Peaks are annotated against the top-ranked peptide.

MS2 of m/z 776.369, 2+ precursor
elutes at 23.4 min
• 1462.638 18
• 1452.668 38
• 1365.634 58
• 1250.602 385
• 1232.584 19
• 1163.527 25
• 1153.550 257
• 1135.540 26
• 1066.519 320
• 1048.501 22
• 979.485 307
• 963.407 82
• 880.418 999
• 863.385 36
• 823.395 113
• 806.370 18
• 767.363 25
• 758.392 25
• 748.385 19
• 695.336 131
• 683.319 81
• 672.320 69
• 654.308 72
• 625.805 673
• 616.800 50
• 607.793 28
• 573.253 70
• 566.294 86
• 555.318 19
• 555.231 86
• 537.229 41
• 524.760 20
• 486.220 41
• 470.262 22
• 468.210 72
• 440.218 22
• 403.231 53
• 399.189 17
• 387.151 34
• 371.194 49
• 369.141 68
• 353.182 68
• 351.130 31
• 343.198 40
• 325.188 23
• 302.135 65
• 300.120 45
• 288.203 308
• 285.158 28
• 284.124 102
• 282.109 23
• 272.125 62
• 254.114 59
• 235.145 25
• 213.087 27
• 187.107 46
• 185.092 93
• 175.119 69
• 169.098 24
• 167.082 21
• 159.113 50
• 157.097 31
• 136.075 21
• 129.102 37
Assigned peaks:
ion	m/z
int VG-CO	129.10
immonium Y	136.08
int VG	157.10
a_2	159.11
int PS-H2O	167.08
b_2-H2O	169.10
y_1	175.12
int PS	185.09
b_2	187.11
int DP	213.09
int PSS-H2O	254.11
int PSS	272.13
int SDP-H2O	282.11
b_3-H2O	284.12
int VGQ	285.16
y_2	288.20
int SDP	300.12
b_3	302.14
a_4	371.19
int SDPS	387.15
b_4	399.19
y_3	403.23
b_5-H2O	468.21
b_5	486.22
y_9-H2O^2+	524.76
y_4	566.29
b_6	573.25
y_11-H2O^2+	616.80
y_11^2+	625.81
b_7-H2O	654.31
b_7	672.32
y_12^2+	683.32
y_5	695.34
p-H2O^2+	767.36
y_6-NH3	806.37
y_6	823.40
y_7-NH3	863.39
y_7	880.42
y_8	979.49
y_9-H2O	1048.50
y_9	1066.52
y_10-H2O	1135.54
y_10	1153.55
y_11-H2O	1232.58
y_11	1250.60
y_12	1365.63
y_13	1452.67
Best match: VSDPSSVGQEYDLR
How sure: 99%
Modified residues: none
Monoisotopic mass: 1550.7213 Da
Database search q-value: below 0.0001
From protein: TonB-dependent receptor plug (Celly_0153, F0RGG3)
Protein positions: 113-126
Neutral mass: 1550.723 Da
Order not fixed by the main ion series: none

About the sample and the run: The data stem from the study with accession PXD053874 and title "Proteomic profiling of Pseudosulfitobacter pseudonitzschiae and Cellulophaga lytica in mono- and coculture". Species in the dataset: Cellulophaga lytica and Pseudosulfitobacter pseudonitzschiae. The sample: material: cells from agar colonies; medium: RMAR agar (1.2% agar). Protease used: trypsin. Fragment spectra were generated by HCD and measured on Orbitrap Exploris 480.